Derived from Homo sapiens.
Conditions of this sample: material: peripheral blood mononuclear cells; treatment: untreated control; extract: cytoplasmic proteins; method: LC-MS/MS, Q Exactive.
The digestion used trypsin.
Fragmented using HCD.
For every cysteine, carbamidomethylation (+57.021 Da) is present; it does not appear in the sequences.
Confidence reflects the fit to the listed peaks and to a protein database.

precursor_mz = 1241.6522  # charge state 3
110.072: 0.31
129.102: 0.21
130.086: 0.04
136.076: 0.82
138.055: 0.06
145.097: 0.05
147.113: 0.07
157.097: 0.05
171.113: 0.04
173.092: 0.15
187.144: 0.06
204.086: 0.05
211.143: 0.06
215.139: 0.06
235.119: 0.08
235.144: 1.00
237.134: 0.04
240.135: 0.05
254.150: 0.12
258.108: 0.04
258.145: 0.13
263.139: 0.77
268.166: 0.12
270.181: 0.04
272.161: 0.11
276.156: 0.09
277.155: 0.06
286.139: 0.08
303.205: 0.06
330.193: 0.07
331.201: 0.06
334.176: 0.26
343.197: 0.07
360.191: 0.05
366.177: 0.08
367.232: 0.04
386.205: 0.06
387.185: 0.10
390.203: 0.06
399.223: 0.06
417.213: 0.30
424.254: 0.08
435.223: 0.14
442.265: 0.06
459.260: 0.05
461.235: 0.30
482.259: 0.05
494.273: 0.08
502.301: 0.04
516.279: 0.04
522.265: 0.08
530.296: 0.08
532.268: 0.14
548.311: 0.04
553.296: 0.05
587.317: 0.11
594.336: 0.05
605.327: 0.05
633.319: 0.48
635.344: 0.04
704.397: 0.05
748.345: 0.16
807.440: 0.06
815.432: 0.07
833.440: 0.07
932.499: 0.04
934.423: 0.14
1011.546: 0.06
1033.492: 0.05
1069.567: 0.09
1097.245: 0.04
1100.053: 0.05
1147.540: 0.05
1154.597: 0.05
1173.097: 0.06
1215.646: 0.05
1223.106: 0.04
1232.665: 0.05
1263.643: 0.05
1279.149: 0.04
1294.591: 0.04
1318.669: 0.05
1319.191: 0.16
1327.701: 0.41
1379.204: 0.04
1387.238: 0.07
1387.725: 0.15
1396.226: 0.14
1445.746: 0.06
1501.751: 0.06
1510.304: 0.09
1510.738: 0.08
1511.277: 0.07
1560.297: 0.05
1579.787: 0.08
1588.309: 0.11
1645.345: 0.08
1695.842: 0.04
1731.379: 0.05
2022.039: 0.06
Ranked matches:
* YVATLGVEVHPLVFHTNRGPIKFNVWDTAGQEK (almost certain)
Calculated monoisotopic mass: 3721.9369 Da; Mass error: -0.6 ppm; Backbone bonds with an ion: 21 of 32; Organism: Homo sapiens; Neutral mass: 3721.935 Da
Marked peaks: 147.113 -> y1, 276.156 -> y2, 461.235 -> y4, 532.268 -> y5, 633.319 -> y6, 748.345 -> y7, 934.423 -> y8, 1033.492 -> y9, 1147.540 -> y10, 1294.591 -> y11, 1173.097 -> y20++, 1279.149 -> y22++, 1327.701 -> y23++, 1396.226 -> y24++, 1445.746 -> y25++, 1588.309 -> y28++, 263.139 -> b2, 334.176 -> b3, 435.223 -> b4, 548.311 -> b5, 605.327 -> b6, 704.397 -> b7, 833.440 -> b8, 932.499 -> b9, 1069.567 -> b10, 129.102 -> y1-H2O, 130.086 -> y1-NH3, 258.145 -> y2-H2O, 386.205 -> y3-H2O, 387.185 -> y3-NH3, 1318.669 -> y23-H2O++, 1319.191 -> y23-NH3++, 1387.238 -> y24-H2O++, 1387.725 -> y24-NH3++, 1501.751 -> y26-NH3++, 1579.787 -> y28-NH3++, 417.213 -> b4-H2O, 530.296 -> b5-H2O, 587.317 -> b6-H2O, 815.432 -> b8-H2O, 235.144 -> a2, 145.097 -> internal AT-CO, 157.097 -> internal GV, 171.113 -> internal VA, 173.092 -> internal AT, 187.144 -> internal TL-CO, 211.143 -> internal PL, 215.139 -> internal TL, 235.119 -> internal HP, 237.134 -> internal VH, 254.150 -> internal VAT-H2O, 258.108 -> internal QE, 268.166 -> internal GPI, 270.181 -> internal LGV, 272.161 -> internal VAT, 286.139 -> internal GVE, 343.197 -> internal ATLG, 366.177 -> internal EVH, 399.223 -> internal LGVE, 594.336 -> internal PLVFH, 110.072 -> Imm-H, 136.076 -> Imm-Y